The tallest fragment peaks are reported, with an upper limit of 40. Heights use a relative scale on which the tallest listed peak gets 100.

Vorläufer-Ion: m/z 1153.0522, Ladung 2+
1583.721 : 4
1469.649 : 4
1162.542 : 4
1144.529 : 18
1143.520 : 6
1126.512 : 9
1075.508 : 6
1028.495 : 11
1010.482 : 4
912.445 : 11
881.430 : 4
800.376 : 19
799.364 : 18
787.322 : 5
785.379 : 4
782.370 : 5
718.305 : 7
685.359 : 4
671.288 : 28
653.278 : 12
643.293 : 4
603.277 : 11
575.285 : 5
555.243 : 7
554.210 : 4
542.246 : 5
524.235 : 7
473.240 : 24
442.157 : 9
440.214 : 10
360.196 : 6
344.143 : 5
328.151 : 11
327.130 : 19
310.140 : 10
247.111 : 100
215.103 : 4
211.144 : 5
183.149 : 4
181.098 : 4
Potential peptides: {"VDEPTEPLFDPNDLYSLLPM": 0.99}
Mods: none
Molecular formula: C105H157N21O35S
Mass error: +1.2 ppm
Cleavages seen: 10 of 19
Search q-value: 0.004
Specificity: one end was not made by the enzyme
Labelled peaks:
247.11 y2 +PM
360.20 y3 +L
215.10 b2 +VD
344.14 b3 +E
542.25 b5 +PT
671.29 b6 +E
881.43 b8 +PL
1028.50 b9 +F
1143.52 b10 +D
1469.65 b13 +PND
524.24 b5-H2O
653.28 b6-H2O
1010.48 b9-H2O
643.29 a6
1144.53 prec-NH3++
183.15 internal PL-CO
211.14 internal PL
310.14 internal EPT-H2O
327.13 internal DPN
328.15 internal EPT
440.21 internal PNDL
442.16 internal DPND
473.24 internal PLFD
603.28 internal PNDLY
685.36 internal PTEPLF

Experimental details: Recorded for this sample: organism: Treponema phagedenis; material: cell pellet. Enzyme used for proteolysis: trypsin. Instrument used: Q Exactive.